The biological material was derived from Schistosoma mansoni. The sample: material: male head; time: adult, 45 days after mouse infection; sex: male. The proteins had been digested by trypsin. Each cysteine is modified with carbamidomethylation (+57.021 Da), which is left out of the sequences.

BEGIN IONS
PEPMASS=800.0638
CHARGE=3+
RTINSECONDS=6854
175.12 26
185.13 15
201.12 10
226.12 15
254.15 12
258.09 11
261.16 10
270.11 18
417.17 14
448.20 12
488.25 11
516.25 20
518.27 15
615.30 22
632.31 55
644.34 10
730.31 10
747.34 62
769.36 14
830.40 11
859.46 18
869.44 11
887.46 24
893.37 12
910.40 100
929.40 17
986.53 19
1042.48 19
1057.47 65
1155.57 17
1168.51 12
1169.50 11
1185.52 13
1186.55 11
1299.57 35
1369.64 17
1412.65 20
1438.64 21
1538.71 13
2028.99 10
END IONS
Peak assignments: 175.12 is y1 +R | 518.27 is y4 +TQN | 632.31 is y5 +N | 747.34 is y6 +D | 910.40 is y7 +Y | 1057.47 is y8 +F | 1185.52 is y9 +Q | 1299.57 is y10 +N | 1412.65 is y11 +L | 887.46 is b8 | 986.53 is b9 +V | 730.31 is y6-NH3 | 893.37 is y7-NH3 | 1168.51 is y9-NH3 | 226.12 is b2-H2O | 859.46 is a8 | 270.11 is internal PGD | 516.25 is internal PGDFV
Candidate peptides:
1) DKKPGDFVVLNQFYDNTQNR: almost certain
Chemical formula: C106H160N30O34
Calculated monoisotopic mass: 2397.1713 Da
Share of listed intensity explained: 64%
Bonds covered: 10 of 19
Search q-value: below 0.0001
Observed mass: 2397.170 Da
Order taken from the database: D1-V8, T17-N19